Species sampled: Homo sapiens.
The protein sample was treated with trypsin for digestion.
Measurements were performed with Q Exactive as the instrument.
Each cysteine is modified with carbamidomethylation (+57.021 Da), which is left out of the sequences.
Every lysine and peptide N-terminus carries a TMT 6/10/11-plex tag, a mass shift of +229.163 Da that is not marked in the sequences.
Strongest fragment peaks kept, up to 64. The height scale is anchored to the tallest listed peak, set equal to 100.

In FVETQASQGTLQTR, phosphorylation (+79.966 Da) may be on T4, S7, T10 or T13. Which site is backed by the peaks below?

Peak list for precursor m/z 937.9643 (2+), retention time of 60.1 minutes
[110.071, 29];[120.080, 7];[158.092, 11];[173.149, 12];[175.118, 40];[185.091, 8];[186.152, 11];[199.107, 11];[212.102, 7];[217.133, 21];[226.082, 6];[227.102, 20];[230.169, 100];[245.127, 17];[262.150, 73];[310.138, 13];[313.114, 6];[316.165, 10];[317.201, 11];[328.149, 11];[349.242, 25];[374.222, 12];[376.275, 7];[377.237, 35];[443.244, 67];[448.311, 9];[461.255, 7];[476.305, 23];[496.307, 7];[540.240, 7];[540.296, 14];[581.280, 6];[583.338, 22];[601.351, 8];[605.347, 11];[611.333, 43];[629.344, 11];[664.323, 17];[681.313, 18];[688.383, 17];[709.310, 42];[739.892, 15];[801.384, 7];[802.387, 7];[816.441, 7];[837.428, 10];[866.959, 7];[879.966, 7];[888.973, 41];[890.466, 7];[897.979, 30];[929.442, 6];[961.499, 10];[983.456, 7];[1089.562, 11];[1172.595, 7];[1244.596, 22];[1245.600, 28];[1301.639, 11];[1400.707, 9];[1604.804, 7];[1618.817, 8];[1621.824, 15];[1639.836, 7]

The ion evidence from y(8) at 890.466, y(9) at 961.499 and y(10) at 1089.562 matches a modified T4 and not a modification on S7. y(8) at 890.466, y(9) at 961.499 and y(10) at 1089.562 will fit T4 but will not fit T10. There is a fit between y(8) at 890.466, y(9) at 961.499 and y(10) at 1089.562 and T4, and none between y(8) at 890.466, y(9) at 961.499 and y(10) at 1089.562 and T13. It is on T4, making the peptide FVET[Phospho]QASQGTLQTR.

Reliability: very strong, 99%
Fragment annotation: 120.080 Imm-F, 158.092 y(1)-NH3, 175.118 y(1), 230.169 tag ion, 349.242 a(1), 377.237 b(1), 448.311 a(2), 476.305 b(2), 605.347 b(3), 688.383 b(4)-H3PO4, 816.441 b(5)-H3PO4, 888.973 prec-H3PO4 2+, 890.466 y(8), 929.442 prec-NH3 2+, 961.499 y(9), 1089.562 y(10), 1172.595 y(11)-H3PO4, 1301.639 y(12)-H3PO4, 1400.707 y(13)-H3PO4